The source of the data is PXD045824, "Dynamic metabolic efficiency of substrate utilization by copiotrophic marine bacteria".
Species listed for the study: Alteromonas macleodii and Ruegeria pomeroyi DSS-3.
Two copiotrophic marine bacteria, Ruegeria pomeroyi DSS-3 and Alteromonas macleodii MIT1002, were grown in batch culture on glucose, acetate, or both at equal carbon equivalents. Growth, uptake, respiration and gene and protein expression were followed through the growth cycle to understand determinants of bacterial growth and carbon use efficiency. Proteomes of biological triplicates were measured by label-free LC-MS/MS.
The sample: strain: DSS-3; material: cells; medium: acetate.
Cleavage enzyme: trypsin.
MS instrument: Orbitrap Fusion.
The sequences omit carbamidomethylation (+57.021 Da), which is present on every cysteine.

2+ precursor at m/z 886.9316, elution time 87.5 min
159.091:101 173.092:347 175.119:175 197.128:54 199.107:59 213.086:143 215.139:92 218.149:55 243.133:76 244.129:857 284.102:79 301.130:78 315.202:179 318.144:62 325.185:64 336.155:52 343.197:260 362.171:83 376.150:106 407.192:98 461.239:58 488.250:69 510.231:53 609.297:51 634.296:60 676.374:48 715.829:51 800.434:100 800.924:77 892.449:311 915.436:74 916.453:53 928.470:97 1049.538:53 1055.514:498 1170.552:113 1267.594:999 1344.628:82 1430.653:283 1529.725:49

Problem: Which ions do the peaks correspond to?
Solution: 1267.594 is y11, 244.129 is b3, 1055.514 is y9, 173.092 is b2, 892.449 is y8, 1430.653 is y12, 343.197 is b4, 315.202 is a4, 175.119 is y1, 213.086 is int PD, 376.150 is int YPD, 488.250 is b5-18, 325.185 is b4-18, 634.296 is y11^2, 510.231 is y4, 715.829 is y12^2, 609.297 is y5, 1529.725 is y13

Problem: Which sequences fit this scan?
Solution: TAAVYPDYPSVVYGDR, high, 99%

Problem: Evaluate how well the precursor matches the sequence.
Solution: The error is +3.9 ppm, given a calculated m/z of 886.9281.

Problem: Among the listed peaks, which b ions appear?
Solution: b2, b3 and b4.

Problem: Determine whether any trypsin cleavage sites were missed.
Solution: No missed sites.